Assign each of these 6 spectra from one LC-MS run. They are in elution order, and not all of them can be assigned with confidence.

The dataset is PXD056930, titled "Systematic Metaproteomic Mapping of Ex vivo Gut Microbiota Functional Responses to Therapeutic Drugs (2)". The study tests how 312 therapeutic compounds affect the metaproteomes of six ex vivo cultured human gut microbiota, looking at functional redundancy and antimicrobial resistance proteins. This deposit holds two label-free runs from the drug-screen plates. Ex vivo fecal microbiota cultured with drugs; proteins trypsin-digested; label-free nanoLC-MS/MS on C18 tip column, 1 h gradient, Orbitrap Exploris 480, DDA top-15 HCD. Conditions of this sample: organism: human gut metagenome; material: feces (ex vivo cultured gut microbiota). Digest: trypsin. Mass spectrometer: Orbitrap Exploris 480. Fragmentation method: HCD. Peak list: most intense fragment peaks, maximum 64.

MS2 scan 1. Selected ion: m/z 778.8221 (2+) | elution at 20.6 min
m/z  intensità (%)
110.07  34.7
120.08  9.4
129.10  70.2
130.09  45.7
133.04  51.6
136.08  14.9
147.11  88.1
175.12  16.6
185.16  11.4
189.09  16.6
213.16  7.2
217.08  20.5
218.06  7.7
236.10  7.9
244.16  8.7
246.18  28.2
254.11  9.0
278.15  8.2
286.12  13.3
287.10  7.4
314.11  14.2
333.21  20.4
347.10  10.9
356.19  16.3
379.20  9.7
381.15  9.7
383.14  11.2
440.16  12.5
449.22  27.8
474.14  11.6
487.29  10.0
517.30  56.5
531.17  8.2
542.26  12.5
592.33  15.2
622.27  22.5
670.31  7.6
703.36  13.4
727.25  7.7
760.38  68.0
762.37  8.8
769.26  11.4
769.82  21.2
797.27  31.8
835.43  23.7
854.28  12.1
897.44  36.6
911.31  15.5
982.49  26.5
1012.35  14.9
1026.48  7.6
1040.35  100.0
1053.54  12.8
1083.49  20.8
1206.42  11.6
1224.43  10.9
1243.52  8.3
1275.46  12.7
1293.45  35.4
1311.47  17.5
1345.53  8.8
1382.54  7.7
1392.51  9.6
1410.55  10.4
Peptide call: C(+39.99)GIC(+57.02)GEHGGEPSSVK
Estimated confidence: medium, 70%
Competing matches: none in contention
Annotated peaks: 110.07 -> immonium H | 129.10 -> y1-H2O | 130.09 -> y1-NH3 | 133.04 -> immonium C(cam) | 147.11 -> y1 | 218.06 -> int. C(+57.02)G | 246.18 -> y2 | 286.12 -> a3 | 314.11 -> b3 | 333.21 -> y3 | 347.10 -> int. C(+57.02)GE | 381.15 -> int. GEHG | 449.22 -> y9²⁺ | 474.14 -> b4 | 517.30 -> y5 | 531.17 -> b5 | 542.26 -> y11²⁺ | 622.27 -> y12²⁺ | 703.36 -> y7 | 760.38 -> y8 | 769.82 -> precursor-H2O²⁺ | 797.27 -> b7 | 854.28 -> b8 | 897.44 -> y9 | 911.31 -> b9 | 1012.35 -> a10 | 1026.48 -> y10 | 1040.35 -> b10 | 1083.49 -> y11 | 1206.42 -> b12-H2O | 1224.43 -> b12 | 1243.52 -> y12 | 1293.45 -> b13-H2O | 1311.47 -> b13 | 1392.51 -> b14-H2O

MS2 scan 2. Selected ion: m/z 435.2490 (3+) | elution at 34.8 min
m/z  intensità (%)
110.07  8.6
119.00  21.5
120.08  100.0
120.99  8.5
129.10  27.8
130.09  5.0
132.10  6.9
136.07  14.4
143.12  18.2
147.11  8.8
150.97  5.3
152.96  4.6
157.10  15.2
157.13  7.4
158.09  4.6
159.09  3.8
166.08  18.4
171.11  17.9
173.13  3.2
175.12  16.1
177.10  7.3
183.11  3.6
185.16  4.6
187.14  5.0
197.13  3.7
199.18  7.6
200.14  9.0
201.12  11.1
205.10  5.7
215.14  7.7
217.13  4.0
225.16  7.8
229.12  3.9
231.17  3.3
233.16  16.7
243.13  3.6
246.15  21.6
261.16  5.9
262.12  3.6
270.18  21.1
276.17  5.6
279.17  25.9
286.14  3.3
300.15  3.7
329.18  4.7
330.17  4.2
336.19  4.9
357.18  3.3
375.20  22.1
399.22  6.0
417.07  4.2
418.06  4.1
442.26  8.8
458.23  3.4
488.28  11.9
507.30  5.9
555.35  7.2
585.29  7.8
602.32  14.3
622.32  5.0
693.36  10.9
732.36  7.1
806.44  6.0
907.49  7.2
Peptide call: not identified

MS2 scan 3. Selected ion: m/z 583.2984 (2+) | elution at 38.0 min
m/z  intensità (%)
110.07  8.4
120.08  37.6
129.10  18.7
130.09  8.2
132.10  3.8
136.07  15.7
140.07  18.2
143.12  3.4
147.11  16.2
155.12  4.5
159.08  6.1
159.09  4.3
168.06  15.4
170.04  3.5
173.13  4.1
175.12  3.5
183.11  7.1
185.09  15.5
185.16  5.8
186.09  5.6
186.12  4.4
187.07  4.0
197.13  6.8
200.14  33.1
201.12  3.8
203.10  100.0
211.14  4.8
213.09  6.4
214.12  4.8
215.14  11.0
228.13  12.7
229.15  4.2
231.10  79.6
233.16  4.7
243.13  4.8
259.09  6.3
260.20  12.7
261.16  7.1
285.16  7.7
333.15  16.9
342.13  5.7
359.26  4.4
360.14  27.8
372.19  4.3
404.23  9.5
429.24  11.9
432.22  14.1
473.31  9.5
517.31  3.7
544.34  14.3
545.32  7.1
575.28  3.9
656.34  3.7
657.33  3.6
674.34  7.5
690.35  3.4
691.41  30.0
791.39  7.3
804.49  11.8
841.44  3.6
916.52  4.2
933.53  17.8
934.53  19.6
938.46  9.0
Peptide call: NLFTFNPANK
Estimated confidence: medium, 80%
Competing matches: none in contention
Annotated peaks: 120.08 -> immonium F | 129.10 -> y1-H2O | 130.09 -> y1-NH3 | 147.11 -> y1 | 200.14 -> a2 | 228.13 -> b2 | 261.16 -> y2 | 429.24 -> y4 | 690.35 -> y6 | 791.39 -> y7 | 938.46 -> y8

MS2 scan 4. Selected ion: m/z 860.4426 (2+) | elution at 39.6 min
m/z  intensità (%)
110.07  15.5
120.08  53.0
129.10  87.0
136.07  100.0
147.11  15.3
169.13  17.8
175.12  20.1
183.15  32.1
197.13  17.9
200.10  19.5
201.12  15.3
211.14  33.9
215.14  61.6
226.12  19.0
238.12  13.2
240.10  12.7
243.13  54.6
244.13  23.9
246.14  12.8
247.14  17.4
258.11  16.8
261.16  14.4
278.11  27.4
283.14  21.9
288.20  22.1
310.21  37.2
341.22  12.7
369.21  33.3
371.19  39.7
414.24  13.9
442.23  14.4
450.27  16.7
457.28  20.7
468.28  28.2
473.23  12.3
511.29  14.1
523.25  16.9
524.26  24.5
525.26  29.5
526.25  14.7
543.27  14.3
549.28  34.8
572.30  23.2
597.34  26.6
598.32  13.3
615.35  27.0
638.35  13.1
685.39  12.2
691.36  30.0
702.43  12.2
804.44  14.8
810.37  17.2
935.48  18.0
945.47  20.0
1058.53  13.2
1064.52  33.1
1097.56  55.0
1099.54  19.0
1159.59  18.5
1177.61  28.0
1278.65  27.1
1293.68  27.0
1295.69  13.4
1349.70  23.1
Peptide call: LEQATIEMLGTADKVT
Estimated confidence: high, 99%
Competing matches: none in contention
Cleavages seen: 8 of 15
Annotated peaks: 201.12 -> y2-H2O | 215.14 -> a2 | 243.13 -> b2 | 371.19 -> b3 | 442.23 -> b4 | 524.26 -> y10-NH3²⁺ | 525.26 -> b5-H2O | 543.27 -> b5 | 638.35 -> b6-H2O | 691.36 -> y7 | 804.44 -> y8 | 935.48 -> y9 | 1064.52 -> y10 | 1159.59 -> y11-H2O | 1177.61 -> y11 | 1278.65 -> y12 | 1349.70 -> y13

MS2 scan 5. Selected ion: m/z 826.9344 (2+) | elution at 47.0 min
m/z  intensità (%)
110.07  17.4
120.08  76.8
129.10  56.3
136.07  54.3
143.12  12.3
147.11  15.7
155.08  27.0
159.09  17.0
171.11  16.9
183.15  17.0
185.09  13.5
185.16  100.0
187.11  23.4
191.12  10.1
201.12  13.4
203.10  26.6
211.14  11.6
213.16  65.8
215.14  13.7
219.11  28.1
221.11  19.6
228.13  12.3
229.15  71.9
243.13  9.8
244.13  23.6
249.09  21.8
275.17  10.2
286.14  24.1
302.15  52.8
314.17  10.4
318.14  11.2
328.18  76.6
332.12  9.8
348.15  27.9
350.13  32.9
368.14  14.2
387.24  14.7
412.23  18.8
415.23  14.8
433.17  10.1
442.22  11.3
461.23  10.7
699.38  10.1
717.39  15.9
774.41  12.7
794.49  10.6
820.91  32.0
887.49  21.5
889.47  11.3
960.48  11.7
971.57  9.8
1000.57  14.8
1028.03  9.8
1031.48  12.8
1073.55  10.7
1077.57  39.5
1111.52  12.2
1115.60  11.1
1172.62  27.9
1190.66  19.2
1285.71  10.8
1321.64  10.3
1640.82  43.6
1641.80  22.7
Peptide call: VLNDKFGILDGLM(+15.99)TT
Estimated confidence: high, 99%
Competing matches: none in contention
Cleavages seen: 10 of 14
Annotated peaks: 120.08 -> immonium F | 185.16 -> a2 | 203.10 -> y2-H2O | 213.16 -> b2 | 221.11 -> y2 | 286.14 -> int. LDG | 350.13 -> y3-H2O | 368.14 -> y3 | 442.22 -> b4 | 699.38 -> b6-H2O | 717.39 -> b6 | 774.41 -> b7 | 887.49 -> b8 | 1000.57 -> b9 | 1115.60 -> b10 | 1172.62 -> b11 | 1285.71 -> b12

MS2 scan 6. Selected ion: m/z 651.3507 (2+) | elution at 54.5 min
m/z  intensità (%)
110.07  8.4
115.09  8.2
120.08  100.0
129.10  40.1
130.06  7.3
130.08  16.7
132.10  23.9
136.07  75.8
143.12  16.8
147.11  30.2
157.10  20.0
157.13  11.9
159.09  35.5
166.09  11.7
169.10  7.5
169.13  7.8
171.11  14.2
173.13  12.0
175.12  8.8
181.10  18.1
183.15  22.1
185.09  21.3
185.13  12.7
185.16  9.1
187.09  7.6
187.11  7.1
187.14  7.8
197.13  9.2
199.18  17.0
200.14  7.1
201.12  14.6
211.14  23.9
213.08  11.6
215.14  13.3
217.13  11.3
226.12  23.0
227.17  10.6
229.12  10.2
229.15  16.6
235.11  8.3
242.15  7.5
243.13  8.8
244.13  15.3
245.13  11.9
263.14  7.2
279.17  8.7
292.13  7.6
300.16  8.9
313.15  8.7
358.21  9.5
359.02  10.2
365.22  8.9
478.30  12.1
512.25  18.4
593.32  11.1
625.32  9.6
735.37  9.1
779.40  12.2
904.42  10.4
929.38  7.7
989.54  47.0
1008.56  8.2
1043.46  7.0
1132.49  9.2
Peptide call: SPQPLWDIFAK
Estimated confidence: high, 99%
Competing matches: none in contention
Cleavages seen: 6 of 10
Annotated peaks: 120.08 -> immonium F | 129.10 -> y1-H2O | 130.08 -> y1-NH3 | 147.11 -> y1 | 157.10 -> a2 | 159.09 -> immonium W | 185.09 -> b2 | 200.14 -> y2-H2O | 201.12 -> y2-NH3 | 313.15 -> b3 | 365.22 -> y3 | 478.30 -> y4 | 512.25 -> int. PLWD | 779.40 -> y6 | 989.54 -> y8